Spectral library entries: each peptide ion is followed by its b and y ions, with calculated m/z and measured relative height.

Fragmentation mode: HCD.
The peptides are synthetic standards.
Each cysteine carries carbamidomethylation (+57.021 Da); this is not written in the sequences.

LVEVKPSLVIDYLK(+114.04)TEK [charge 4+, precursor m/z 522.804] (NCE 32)
147.113 [0.13] [y1]
213.160 [0.44] [b2]
276.155 [0.08] [y2]
310.174 [0.02] [y4²⁺]
342.202 [0.11] [b3]
366.716 [0.07] [y5²⁺]
377.203 [0.38] [y3]
433.771 [0.02] [b8²⁺]
441.271 [0.07] [b4]
448.248 [0.10] [y6²⁺]
483.305 [0.04] [b9²⁺]
505.761 [0.03] [y7²⁺]
562.303 [0.12] [y8²⁺]
569.366 [0.02] [b5]
597.361 [0.05] [b11²⁺]
619.341 [1.00] [y4]
659.042 [0.02] [y16³⁺]
732.425 [0.42] [y5]
735.434 [0.27] [b13²⁺]
753.451 [0.47] [b7]
760.422 [0.04] [y12²⁺]
824.469 [0.03] [y13²⁺]
866.535 [0.17] [b8]
895.488 [0.29] [y6]
965.603 [0.14] [b9]
1010.515 [0.52] [y7]
1078.687 [0.01] [b10]
1123.599 [0.21] [y8]
1193.714 [0.11] [b11]
1222.668 [0.02] [y9]

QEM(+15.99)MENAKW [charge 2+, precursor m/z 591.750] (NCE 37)
205.097 [0.66] [y1]
258.108 [0.29] [b2]
333.192 [1.00] [y2]
404.229 [0.23] [y3]
405.144 [0.23] [b3]
489.705 [0.06] [b8²⁺]
518.272 [0.31] [y4]
647.315 [0.20] [y5]
665.227 [0.06] [b5]
778.355 [0.20] [y6]
925.391 [0.09] [y7]

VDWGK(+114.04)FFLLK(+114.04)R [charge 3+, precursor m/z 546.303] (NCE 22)
175.119 [0.08] [y1]
215.103 [0.29] [b2]
265.674 [0.04] [y3²⁺]
322.216 [0.11] [y4²⁺]
395.750 [0.09] [y5²⁺]
401.182 [0.04] [b3]
417.257 [0.19] [y2]
424.208 [0.04] [b6²⁺]
458.203 [0.03] [b4]
469.285 [0.05] [y6²⁺]
497.743 [0.07] [b7²⁺]
530.341 [0.43] [y3]
554.285 [0.10] [b8²⁺]
590.353 [0.05] [y7²⁺]
618.864 [0.25] [y8²⁺]
643.425 [0.33] [y4]
700.341 [0.05] [b5]
711.904 [1.00] [y9²⁺]
731.896 [0.03] [b10²⁺]
769.417 [0.42] [y10²⁺]
790.493 [0.10] [y5]
847.410 [0.11] [b6]
937.562 [0.06] [y6]
994.478 [0.11] [b7]
1107.562 [0.06] [b8]

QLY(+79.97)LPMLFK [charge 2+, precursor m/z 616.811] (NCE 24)
147.113 [0.11] [y1]
242.150 [0.07] [b2]
294.181 [0.31] [y2]
407.265 [0.17] [y3]
485.180 [0.02] [b3]
496.240 [0.01] [y7²⁺]
538.306 [0.06] [y4]
552.782 [0.05] [y8²⁺]
598.264 [0.03] [b4]
635.359 [1.00] [y5]
748.443 [0.15] [y6]
939.441 [0.01] [b7]
991.472 [0.40] [y7]
1086.509 [0.01] [b8]
1104.556 [0.03] [y8]

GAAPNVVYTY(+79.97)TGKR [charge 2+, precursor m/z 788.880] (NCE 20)
175.119 [0.03] [y1]
200.103 [0.01] [b3]
461.283 [0.02] [y4]
510.267 [0.10] [b6]
609.336 [0.12] [b7]
689.332 [1.00] [y11²⁺]
704.313 [0.03] [y5]
724.850 [0.20] [y12²⁺]
772.399 [0.04] [b8]
805.360 [0.07] [y6]
873.446 [0.02] [b9]
968.424 [0.22] [y7]
1067.492 [0.20] [y8]
1166.561 [0.02] [y9]
1280.604 [0.02] [y10]
1377.656 [0.02] [y11]

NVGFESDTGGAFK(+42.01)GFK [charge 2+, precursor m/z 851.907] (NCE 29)
147.113 [0.23] [y1]
214.119 [0.96] [b2]
271.140 [0.73] [b3]
294.181 [0.04] [y2]
351.203 [0.38] [y3]
418.208 [0.06] [b4]
521.308 [0.27] [y4]
668.377 [0.25] [y5]
739.414 [0.12] [y6]
796.435 [0.23] [y7]
853.457 [0.66] [y8]
954.504 [0.59] [y9]
1069.531 [0.44] [y10]
1156.563 [1.00] [y11]
1285.606 [0.76] [y12]
1432.674 [0.19] [y13]
1489.696 [0.80] [y14]

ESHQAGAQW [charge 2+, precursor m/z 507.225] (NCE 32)
205.097 [1.00] [y1]
217.082 [0.05] [b2]
305.633 [0.03] [b6²⁺]
333.156 [0.05] [y2]
341.151 [0.05] [b7²⁺]
354.141 [0.28] [b3]
482.199 [0.43] [b4]
553.237 [0.44] [b5]
610.258 [0.54] [b6]
681.295 [0.95] [b7]
809.354 [0.41] [b8]

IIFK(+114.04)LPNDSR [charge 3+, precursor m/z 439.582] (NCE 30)
175.119 [0.03] [y1]
227.175 [0.13] [b2]
262.151 [0.33] [y2]
294.640 [0.12] [y5²⁺]
351.182 [0.01] [y6²⁺]
377.178 [0.05] [y3]
472.251 [0.04] [y7²⁺]
491.221 [0.10] [y4]
545.786 [0.13] [y8²⁺]
588.274 [1.00] [y5]
602.328 [0.01] [y9²⁺]
616.382 [0.04] [b4]
701.358 [0.50] [y6]
943.496 [0.08] [y7]